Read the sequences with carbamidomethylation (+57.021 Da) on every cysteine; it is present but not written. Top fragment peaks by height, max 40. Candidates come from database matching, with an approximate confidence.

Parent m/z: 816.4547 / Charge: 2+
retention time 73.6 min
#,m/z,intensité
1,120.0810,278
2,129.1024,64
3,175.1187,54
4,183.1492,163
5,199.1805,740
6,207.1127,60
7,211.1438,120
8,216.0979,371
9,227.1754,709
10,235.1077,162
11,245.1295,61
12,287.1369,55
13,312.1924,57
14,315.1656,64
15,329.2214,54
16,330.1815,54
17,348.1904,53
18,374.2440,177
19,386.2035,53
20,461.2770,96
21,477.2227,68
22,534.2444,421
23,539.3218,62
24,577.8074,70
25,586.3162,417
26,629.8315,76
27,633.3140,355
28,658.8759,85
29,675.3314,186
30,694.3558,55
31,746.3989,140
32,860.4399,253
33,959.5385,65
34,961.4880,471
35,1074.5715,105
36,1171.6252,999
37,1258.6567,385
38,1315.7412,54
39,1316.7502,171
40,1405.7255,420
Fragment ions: 175.1187 [y1]; 477.2227 [y4]; 534.2444 [y5]; 633.3140 [y6]; 746.3989 [y7]; 860.4399 [y8]; 961.4880 [y9]; 1074.5715 [y10]; 1171.6252 [y11]; 586.3162 [y11^2+]; 1258.6567 [y12]; 629.8315 [y12^2+]; 1405.7255 [y13]; 227.1754 [b2]; 374.2440 [b3]; 461.2770 [b4]; 577.8074 [y11-NH3^2+]; 694.3558 [y13-H2O^2+]; 199.1805 [a2]; 183.1492 [internal PI-CO]; 207.1127 [internal FS-CO]; 211.1438 [internal PI]; 216.0979 [internal TN]; 235.1077 [internal FS]; 312.1924 [internal PIT]; 330.1815 [internal IFS-H2O]; 348.1904 [internal IFS]; 539.3218 [internal PITNL]; 120.0810 [imm. F]
Proposed sequence: LIFSPITNLVGGNMR - 99%
PTMs: none
Formula: C73H122N20O20S
Theoretical neutral mass: 1630.8865 Da
Precursor mass error: +5.1 ppm
Matched intensity: 89%
Backbone bonds with an ion: 11 of 14
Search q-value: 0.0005
From protein: long-chain-fatty-acid--CoA ligase (PSYICH_LOCUS6098, A0A9P0CQP0)
Protein positions: 431-445
Species: Psylliodes chrysocephalus
Neutral mass: 1630.895 Da
Residues whose order the peaks leave open: G12-M14

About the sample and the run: organism=Psylliodes chrysocephalus. Recorded for this sample: material: whole body, adult females (pool of 4). Proteins were cut into peptides with trypsin. The mass spectrometer used was Q Exactive, with HCD as the fragmentation method.